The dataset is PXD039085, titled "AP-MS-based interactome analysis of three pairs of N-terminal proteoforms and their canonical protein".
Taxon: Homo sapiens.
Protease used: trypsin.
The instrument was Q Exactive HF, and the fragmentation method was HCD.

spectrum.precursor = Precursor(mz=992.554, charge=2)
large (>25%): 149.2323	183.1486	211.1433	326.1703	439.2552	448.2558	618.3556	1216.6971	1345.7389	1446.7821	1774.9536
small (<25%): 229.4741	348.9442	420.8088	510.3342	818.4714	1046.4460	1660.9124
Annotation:
mz,ion
448.2558,y(4)
618.3556,y(6) +GL
818.4714,y(8) +SL
1216.6971,y(12)
1345.7389,y(13) +E
1446.7821,y(14) +T
211.1433,b(2) +LP
439.2552,b(4) +ID
183.1486,a(2)
326.1703,internal-PID
Best hit: LPIDVTEGEVISLGLPFGK (very high)
Modified residues: none
Calculated monoisotopic mass: 1983.0928 Da
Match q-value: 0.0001
Stretches of unproven order: L1-P2, I3-D4, G8-I11, S12-L13, G14-L15, P16-K19